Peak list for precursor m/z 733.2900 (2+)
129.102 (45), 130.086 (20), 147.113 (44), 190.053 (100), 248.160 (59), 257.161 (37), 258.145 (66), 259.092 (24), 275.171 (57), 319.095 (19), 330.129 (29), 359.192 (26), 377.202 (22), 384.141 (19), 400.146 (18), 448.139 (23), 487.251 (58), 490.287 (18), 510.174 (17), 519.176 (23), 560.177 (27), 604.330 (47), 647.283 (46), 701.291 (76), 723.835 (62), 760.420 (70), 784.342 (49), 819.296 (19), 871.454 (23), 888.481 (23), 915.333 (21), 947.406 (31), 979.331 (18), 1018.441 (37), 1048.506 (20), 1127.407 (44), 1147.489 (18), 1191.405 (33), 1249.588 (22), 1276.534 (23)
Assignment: [Acetyl]-M[Oxidation]EEAYHC[Carbamidomethyl]PDQK
Estimated confidence: firm, 99%
Alternative assignments: -
Modifications: acetylation on the N-terminus, oxidation on M1 and carbamidomethylation on C7 | Elemental formula: C60H88N16O23S2 | Monoisotopic mass: 1464.5650 Da | Explained intensity: 69% | Bonds covered: 9 of 10 | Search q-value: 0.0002 | Organism: Stylophora pistillata | Measured neutral mass: 1464.565 Da
Fragment annotation: 147.11 [y1 +K], 275.17 [y2 +Q], 487.25 [y4 +PD], 647.28 [y5 +C[Carbamidomethyl]], 784.34 [y6 +H], 947.41 [y7 +Y], 1018.44 [y8 +A], 1147.49 [y9 +E], 1276.53 [y10 +E], 190.05 [b1 +[Acetyl]-M[Oxidation]], 319.10 [b2 +E], 448.14 [b3 +E], 519.18 [b4 +A], 819.30 [b6 +YH], 979.33 [b7 +C[Carbamidomethyl]], 1191.41 [b9 +PD], 129.10 [y1-H2O], 130.09 [y1-NH3], 257.16 [y2-H2O], 258.15 [y2-NH3], 384.14 [b3-CH4SO], 915.33 [b7-CH4SO], 1127.41 [b9-CH4SO], 701.29 [precursor-CH4SO 2+], 259.09 [int EE], 330.13 [int EEA], 510.17 [int HC[Carbamidomethyl]PD]

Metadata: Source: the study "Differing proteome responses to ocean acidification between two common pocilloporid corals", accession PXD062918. Sampled organism(s): Stylophora pistillata. The sample: material: whole body tissue; treatment: seawater pCO2 ~480 ppm (control); time: 62 days; medium: seawater at 28 C; method: Q Exactive HF, label-free. The enzyme used for digestion was trypsin. Fragmentation used: HCD.